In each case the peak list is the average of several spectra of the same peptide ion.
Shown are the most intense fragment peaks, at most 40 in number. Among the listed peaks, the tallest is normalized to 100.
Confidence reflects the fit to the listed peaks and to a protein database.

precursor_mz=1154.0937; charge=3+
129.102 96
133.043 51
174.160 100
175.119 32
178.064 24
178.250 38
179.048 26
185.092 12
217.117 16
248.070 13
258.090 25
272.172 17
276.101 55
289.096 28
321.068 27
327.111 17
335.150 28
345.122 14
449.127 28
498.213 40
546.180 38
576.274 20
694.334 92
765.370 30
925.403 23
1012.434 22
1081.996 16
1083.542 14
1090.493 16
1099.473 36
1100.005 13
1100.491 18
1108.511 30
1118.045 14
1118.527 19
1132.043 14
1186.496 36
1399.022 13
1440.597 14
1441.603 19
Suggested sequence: TPC[Carbamidomethyl]C[Carbamidomethyl]QPTC[Carbamidomethyl]C[Carbamidomethyl]GQTSC[Carbamidomethyl]GSSC[Carbamidomethyl]GQSSSC[Carbamidomethyl]APVYC[Carbamidomethyl]R (prob. 90%)
Modified residues: carbamidomethylation on C3, carbamidomethylation on C4, carbamidomethylation on C8, carbamidomethylation on C9, carbamidomethylation on C14, carbamidomethylation on C18, carbamidomethylation on C24 and carbamidomethylation on C29 | Molecular formula: C129H206N44O52S8 | Theoretical neutral mass: 3459.2593 Da | Order taken from the database: T1-Q20, P26-V27
Fragment ions: 694.334 is y(5); 133.043 is imm. C(cam); 498.213 is y(3); 546.180 is int PC[Carbamidomethyl]C[Carbamidomethyl]Q; 1186.496 is y(10); 1099.473 is y(9); 175.119 is y(1); 765.370 is y(6); 335.150 is y(2); 449.127 is int C[Carbamidomethyl]C[Carbamidomethyl]Q; 925.403 is y(7); 1012.434 is y(8); 1100.491 is y(9) isotope; 1399.022 is y(25)-NH3++

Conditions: Taxon: Homo sapiens. The experiment used HCD for fragmentation.